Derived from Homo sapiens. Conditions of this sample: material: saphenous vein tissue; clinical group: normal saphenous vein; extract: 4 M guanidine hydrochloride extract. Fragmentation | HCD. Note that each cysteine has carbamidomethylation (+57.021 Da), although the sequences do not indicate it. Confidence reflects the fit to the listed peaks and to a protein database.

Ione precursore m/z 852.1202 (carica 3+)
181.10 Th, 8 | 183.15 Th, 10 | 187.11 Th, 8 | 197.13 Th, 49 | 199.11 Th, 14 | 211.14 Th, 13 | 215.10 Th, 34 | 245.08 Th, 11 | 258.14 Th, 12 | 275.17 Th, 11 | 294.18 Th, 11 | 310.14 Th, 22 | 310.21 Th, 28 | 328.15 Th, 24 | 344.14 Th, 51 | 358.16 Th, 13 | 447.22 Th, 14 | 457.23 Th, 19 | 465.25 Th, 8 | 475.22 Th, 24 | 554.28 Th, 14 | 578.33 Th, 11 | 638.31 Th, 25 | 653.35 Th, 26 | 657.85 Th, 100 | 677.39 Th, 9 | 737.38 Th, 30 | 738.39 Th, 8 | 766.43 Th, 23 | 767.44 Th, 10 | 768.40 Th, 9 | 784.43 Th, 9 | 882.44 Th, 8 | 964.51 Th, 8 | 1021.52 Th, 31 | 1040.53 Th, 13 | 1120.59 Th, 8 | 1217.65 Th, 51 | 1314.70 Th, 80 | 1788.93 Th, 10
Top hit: VDELPVIPTEFPPVGNIVSFEQK [99%]
Modifications: none
Monoisotopic mass: 2553.3367 Da
Error: +0.8 ppm
Bonds covered: 14 of 22
Protein: Versican core protein (VCAN, P13611)
Residues: 385-407
Organism: Homo sapiens
Neutral mass: 2553.339 Da
Stretches of unproven order: V1-D2, P8-F11, N16-I17, S19-E21, Q22-K23
Peak labels:
181.10: internal PT-H2O
183.15: internal LP-CO
187.11: a2
197.13: internal PV
199.11: internal PT
211.14: internal LP
215.10: b2
245.08: internal DE
258.14: y2-NH3
275.17: y2
294.18: internal PPV
310.14: internal PTE-H2O
310.21: internal LPV
328.15: internal PTE
344.14: b3
358.16: internal DEL
457.23: b4
465.25: internal PPVGN
475.22: internal PTEF
554.28: b5
578.33: internal PPVGNI
638.31: y5
653.35: b6
657.85: y12 2+
737.38: y6
766.43: b7
964.51: y8
1021.52: y9
1120.59: y10
1217.65: y11
1314.70: y12